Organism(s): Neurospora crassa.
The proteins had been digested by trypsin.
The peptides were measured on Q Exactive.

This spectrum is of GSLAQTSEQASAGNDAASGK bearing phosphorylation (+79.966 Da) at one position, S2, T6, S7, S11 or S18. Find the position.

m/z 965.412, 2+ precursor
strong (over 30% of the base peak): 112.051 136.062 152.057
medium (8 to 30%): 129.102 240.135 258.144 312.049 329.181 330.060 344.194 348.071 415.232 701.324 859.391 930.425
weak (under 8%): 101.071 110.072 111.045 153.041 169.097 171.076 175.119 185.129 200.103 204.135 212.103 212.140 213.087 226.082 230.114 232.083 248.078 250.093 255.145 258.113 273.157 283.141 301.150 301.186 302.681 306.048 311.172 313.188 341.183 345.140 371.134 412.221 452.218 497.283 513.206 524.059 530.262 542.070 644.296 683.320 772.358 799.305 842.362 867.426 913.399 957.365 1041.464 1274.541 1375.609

The modified residue is S18: GSLAQTSEQASAGNDAAS(+79.97)GK. The ions y(3) at 371.134, y(5) at 513.206 and y(8) at 799.305 fit S18 and not S11. With the modification on S18 there is a fit to y(3) at 371.134, y(8) at 799.305 and y(10) at 957.365; with it on S7 there is not. For y(3) at 371.134, y(8) at 799.305 and y(10) at 957.365, S18 gives a match and placement on T6 gives none.

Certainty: very strong
Peak identities:
- immonium Q, 101.071
- y(1)-H2O, 129.102
- y(2), 204.135
- internal ASA-H2O, 212.103
- internal ASA, 230.114
- b(3)-H2O, 240.135
- b(3), 258.144
- y(3)-H3PO4, 273.157
- internal AQT-H2O, 283.141
- internal AQT, 301.150
- a(4), 301.186
- b(4)-H2O, 311.172
- internal LAQ, 313.188
- b(4), 329.181
- y(4)-H3PO4, 344.194
- internal SEQ, 345.140
- y(3), 371.134
- y(5)-H3PO4, 415.232
- y(5), 513.206
- y(6)-H3PO4, 530.262
- y(7)-H3PO4, 644.296
- y(8)-H3PO4, 701.324
- y(9)-H3PO4, 772.358
- y(8), 799.305
- y(10)-H3PO4, 859.391
- y(11)-H3PO4, 930.425
- y(10), 957.365
- y(15)-H3PO4, 1375.609